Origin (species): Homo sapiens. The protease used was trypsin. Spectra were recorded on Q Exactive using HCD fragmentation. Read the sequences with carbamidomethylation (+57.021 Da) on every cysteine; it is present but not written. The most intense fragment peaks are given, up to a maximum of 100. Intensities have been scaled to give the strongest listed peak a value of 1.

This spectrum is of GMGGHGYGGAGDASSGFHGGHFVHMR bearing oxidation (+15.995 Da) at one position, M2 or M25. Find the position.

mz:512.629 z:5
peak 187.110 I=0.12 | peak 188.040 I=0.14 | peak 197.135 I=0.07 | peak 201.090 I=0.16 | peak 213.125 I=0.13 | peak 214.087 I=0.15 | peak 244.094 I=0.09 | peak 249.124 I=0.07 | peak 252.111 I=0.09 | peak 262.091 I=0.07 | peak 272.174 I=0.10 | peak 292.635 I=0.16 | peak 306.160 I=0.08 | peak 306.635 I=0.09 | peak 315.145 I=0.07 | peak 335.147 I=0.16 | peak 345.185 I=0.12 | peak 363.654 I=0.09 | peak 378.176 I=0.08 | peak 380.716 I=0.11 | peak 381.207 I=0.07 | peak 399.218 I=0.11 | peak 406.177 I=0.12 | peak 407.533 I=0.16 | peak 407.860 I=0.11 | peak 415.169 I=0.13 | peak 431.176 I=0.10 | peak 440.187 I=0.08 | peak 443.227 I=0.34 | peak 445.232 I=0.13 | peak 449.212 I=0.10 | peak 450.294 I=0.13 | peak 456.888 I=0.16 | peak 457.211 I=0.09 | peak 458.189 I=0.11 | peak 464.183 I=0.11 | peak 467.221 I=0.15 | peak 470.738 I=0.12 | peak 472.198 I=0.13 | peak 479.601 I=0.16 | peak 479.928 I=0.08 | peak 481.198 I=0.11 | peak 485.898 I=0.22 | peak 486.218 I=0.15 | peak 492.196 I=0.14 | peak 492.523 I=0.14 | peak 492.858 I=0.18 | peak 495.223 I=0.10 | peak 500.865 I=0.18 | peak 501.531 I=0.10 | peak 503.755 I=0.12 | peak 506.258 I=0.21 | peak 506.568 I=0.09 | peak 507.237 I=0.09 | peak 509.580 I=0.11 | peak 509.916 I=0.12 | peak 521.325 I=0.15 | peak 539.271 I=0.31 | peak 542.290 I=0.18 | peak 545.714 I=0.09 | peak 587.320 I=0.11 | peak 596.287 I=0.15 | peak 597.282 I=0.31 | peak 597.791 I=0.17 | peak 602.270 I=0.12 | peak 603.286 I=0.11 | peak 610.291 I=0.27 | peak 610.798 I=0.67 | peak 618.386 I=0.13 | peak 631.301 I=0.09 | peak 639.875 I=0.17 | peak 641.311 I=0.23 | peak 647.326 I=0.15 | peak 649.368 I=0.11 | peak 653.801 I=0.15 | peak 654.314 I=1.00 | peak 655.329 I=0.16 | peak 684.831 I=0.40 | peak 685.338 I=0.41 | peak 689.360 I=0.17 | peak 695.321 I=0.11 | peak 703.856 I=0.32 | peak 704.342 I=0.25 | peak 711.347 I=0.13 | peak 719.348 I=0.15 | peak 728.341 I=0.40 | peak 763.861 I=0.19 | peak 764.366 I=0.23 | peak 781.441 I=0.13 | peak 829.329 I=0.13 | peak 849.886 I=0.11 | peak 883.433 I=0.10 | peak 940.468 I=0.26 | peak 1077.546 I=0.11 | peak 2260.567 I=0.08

With the modification at M2, the peptide reads GM(ox)GGHGYGGAGDASSGFHGGHFVHMR. A modification at M2 accounts for y3+ at 443.227, y12++ at 684.831 and y13++ at 728.341, whereas one at M25 does not.

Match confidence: 0.99
Assignments:
244.094: int. AGD
252.111: int. GGH
262.091: b3+
306.160: y2+
345.185: y5++
431.176: b10++
443.227: y3+
456.888: y12+++
470.738: y8++
485.898: y13+++
509.580: y14+++
509.916: y14+++ iso1
539.271: y9++
542.290: y4+
641.311: y11++
684.831: y12++
685.338: y12++ iso1
689.360: y5+
719.348: y13-H2O++
728.341: y13++
763.861: y14++
764.366: y14++ iso1
849.886: y16++
883.433: y7+
940.468: y8+
1077.546: y9+